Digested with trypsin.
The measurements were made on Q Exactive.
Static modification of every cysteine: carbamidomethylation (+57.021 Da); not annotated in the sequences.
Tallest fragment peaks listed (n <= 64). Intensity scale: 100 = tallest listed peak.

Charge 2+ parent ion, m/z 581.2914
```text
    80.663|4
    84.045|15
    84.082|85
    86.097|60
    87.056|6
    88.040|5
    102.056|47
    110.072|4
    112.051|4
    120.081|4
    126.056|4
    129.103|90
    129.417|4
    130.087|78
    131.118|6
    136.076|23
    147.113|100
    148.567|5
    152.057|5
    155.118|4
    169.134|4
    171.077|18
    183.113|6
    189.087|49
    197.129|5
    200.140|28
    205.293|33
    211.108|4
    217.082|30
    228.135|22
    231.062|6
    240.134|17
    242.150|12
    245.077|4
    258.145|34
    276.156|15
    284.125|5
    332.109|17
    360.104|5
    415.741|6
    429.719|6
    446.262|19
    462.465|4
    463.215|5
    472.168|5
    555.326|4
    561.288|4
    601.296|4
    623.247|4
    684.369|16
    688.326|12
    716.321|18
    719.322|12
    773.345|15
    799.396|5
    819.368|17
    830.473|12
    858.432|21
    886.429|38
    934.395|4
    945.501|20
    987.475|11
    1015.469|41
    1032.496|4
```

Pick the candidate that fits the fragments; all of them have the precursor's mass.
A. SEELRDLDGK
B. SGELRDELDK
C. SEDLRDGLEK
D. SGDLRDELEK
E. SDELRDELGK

C: SEDLRDGLEK.

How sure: almost certain, 99%
Peak identities: E-H2O immonium (84.045), K-NH3 immonium (84.082), L/I immonium (86.097), D immonium (88.040), E immonium (102.056), y1-H2O (129.103), y1-NH3 (130.087), y1 (147.113), a2 (189.087), b2 (217.082), int. ED (245.077), y2-H2O (258.145), y2 (276.156), b3 (332.109), y7++ (415.741), y4 (446.262), y5 (561.288), b5 (601.296), a6 (688.326), b6 (716.321), b7 (773.345), y7 (830.473), a8 (858.432), b8 (886.429), y8 (945.501), a9 (987.475), b9 (1015.469)